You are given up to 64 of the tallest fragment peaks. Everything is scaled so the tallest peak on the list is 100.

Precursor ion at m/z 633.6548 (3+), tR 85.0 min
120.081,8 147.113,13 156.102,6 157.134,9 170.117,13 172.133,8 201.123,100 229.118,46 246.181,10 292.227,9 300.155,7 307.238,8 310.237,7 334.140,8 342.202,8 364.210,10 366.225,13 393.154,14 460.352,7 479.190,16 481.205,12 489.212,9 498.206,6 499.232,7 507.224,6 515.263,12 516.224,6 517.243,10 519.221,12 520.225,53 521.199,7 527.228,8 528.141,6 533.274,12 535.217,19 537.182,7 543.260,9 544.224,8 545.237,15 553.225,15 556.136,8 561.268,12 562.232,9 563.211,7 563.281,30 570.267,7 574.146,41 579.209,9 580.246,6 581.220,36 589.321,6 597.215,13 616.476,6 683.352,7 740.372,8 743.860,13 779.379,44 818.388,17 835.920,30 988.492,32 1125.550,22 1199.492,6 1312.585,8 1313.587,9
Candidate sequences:
1. DLLADFVHGLGGDDDLVK: secure, 99%
Formula: C84H131N21O29
Calculated mass: 1897.9422 Da
Error: +0.2 ppm
Taxon: Candida albicans
Neutral mass: 1897.943 Da
Order not fixed by the main ion series: D1-L2, D5-V7, G9-L10, G11-D13, D14-L16
Peak assignments: {"120.081": "F immonium", "147.113": "y1", "201.123": "a2", "229.118": "b2", "246.181": "y2", "300.155": "internal LAD", "334.140": "internal ADF", "342.202": "b3", "499.232": "internal DFVH", "563.281": "y11++", "589.321": "y5", "743.860": "y14++", "779.379": "y15++", "818.388": "y8", "835.920": "y16++", "988.492": "y10", "1125.550": "y11"}

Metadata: Derived from Candida albicans. Experimental condition: strain: SC5314; material: biofilm-derived extracellular vesicles; medium: RPMI 1640 with HEPES; time: 48 h biofilm growth. Proteins were proteolysed with trypsin. Instrument | Q Exactive HF.